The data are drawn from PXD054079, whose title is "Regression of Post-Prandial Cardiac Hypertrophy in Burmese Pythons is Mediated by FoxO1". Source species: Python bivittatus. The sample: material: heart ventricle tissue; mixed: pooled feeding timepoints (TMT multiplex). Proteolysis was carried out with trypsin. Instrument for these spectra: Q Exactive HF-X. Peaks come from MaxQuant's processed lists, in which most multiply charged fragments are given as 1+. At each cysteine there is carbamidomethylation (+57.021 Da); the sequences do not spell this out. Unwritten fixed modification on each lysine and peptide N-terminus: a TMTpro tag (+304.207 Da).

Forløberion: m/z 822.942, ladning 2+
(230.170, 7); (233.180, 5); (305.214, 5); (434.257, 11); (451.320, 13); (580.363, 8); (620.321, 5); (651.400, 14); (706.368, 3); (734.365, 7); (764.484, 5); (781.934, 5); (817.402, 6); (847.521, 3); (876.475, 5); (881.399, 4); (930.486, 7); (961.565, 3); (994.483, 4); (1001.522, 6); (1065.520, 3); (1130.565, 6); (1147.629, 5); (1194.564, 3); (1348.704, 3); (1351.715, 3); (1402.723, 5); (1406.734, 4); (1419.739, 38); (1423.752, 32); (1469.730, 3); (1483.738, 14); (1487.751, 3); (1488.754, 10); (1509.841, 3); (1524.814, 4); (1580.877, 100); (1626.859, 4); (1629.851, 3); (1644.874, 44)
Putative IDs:
- EGENM(+15.99)IAEK: firm, 99%
PTMs: oxidation on M5 | Elemental formula: C57[13C]14H119N13[15N]4O24S | Calculated monoisotopic mass: 1643.8686 Da | Stretches of unproven order: G2-E3
What each peak is:
(230.170, 7) ?; (233.180, 5) ?; (305.214, 5) tag ion; (434.257, 11) b_1; (451.320, 13) y_1; (580.363, 8) y_2; (620.321, 5) b_3; (651.400, 14) y_3; (706.368, 3) a_4; (734.365, 7) b_4; (764.484, 5) y_4; (781.934, 5) ?; (817.402, 6) b_5-CH4SO; (847.521, 3) y_5-CH4SO; (876.475, 5) ?; (881.399, 4) b_5; (930.486, 7) b_6-CH4SO; (961.565, 3) y_6-CH4SO; (994.483, 4) b_6; (1001.522, 6) b_7-CH4SO; (1065.520, 3) b_7; (1130.565, 6) b_8-CH4SO; (1147.629, 5) y_8-CH4SO; (1194.564, 3) b_8; (1348.704, 3) ?; (1351.715, 3) ?; (1402.723, 5) ?; (1406.734, 4) ?; (1419.739, 38) ?; (1423.752, 32) ?; (1469.730, 3) ?; (1483.738, 14) ?; (1487.751, 3) ?; (1488.754, 10) ?; (1509.841, 3) ?; (1524.814, 4) ?; (1580.877, 100) ?; (1626.859, 4) ?; (1629.851, 3) ?; (1644.874, 44) prec